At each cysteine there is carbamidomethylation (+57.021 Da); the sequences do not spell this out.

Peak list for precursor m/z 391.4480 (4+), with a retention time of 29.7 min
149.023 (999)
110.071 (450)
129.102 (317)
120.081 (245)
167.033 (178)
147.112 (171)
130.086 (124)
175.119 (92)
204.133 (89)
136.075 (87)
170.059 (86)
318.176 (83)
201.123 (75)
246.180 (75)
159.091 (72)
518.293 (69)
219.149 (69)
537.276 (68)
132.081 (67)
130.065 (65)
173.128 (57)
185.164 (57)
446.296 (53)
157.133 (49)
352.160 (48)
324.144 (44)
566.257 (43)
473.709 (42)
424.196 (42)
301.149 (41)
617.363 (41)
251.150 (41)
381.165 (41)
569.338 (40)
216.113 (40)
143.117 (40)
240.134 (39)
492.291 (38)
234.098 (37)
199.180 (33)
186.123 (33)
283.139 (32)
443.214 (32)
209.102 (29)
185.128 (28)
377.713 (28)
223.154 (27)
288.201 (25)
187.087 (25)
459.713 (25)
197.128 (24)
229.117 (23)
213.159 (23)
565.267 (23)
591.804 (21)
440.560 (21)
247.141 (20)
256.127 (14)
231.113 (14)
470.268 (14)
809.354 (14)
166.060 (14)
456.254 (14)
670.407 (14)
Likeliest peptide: GWHLDEAHVTVNGK
Confidence in the match: 99%
Close rivals: n/a
PTMs: none
Theoretical neutral mass: 1561.7637 Da
Precursor mass error: -0.5 ppm
Annotation:
H immonium	110.071
y(1)-H2O	129.102
y(1)-NH3	130.086
y(1)	147.112
W immonium	159.091
y(2)-H2O	186.123
y(2)	204.133
a(2)	216.113
y(3)-NH3	301.149
y(3)	318.176
y(7)++	377.713
b(3)	381.165
y(12)+++	440.560
b(8)++	473.709
y(5)	518.293
y(11)++	591.804
y(6)	617.363
b(7)	809.354

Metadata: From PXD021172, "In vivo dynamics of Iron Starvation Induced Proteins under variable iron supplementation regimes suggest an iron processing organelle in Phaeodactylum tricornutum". Sample origin: Phaeodactylum tricornutum. The sample: material: cells. The sample was digested using trypsin. What were the spectra measured on? Q Exactive Plus.